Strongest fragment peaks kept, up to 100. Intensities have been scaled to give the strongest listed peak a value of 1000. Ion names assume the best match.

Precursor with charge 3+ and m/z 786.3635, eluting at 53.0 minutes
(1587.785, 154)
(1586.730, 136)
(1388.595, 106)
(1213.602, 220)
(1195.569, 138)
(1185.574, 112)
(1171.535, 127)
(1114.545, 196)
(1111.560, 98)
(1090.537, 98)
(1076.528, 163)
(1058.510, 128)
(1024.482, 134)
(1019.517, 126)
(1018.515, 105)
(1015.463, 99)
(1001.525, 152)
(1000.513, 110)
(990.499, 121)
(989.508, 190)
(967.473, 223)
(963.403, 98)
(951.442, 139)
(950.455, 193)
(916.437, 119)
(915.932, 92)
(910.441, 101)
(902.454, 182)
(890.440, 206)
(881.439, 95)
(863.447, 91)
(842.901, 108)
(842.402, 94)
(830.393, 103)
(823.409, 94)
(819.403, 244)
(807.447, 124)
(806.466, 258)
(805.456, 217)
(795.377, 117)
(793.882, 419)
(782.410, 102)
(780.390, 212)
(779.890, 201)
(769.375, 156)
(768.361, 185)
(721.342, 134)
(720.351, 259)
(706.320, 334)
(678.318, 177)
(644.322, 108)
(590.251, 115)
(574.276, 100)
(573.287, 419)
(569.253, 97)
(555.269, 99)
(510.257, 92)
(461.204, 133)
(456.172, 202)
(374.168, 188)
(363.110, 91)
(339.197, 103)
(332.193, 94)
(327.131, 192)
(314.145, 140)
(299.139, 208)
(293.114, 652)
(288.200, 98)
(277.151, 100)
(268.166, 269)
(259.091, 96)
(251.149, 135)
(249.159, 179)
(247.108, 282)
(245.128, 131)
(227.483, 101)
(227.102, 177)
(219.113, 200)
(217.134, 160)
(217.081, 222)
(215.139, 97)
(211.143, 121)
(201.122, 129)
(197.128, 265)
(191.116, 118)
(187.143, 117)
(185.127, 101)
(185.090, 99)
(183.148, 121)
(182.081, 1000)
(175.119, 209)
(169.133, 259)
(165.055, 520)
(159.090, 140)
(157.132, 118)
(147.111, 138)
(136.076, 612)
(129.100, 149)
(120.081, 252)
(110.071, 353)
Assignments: 182.08 = y1, 951.44 = y16^2+, 327.13 = b2, 456.17 = b3, 569.25 = b4, 706.32 = b5, 819.40 = b6, 890.44 = b7, 989.51 = b8, 1076.53 = b9, 1213.60 = b10, 720.35 = b12^2+, 793.88 = b13^2+, 842.40 = b14^2+, 915.93 = b15^2+, 293.11 = y2-H2O, 1058.51 = b9-H2O, 1195.57 = b10-H2O, 950.46 = b16-H2O^2+, 299.14 = a2, 678.32 = a5, 374.17 = internal-PEF, 461.20 = internal-PFSE, 110.07 = Imm-H, 120.08 = Imm-F, 136.08 = Imm-Y, 842.90 = b14^2+ 13C, 916.44 = b15^2+ 13C
Peptide: YYELHLAVSHPEFPFSEEY
Confidence: 0.99
Modifications: none
Calculated monoisotopic mass: 2356.0688 Da
Mass error: -0.1 ppm
Source protein: Prostaglandin F synthase-like1 protein (PGFSL1, Q8HZ63)
Protein's organism: Bos taurus
Observed mass: 2356.069 Da
Residues the ladder does not order: P11-E12, S16-E18

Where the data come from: Derived from Bos taurus. Sample details: strain: Holstein; material: rumen epithelium. Proteins were subjected to digestion with trypsin. Fragment spectra were generated by HCD and measured on Q Exactive HF.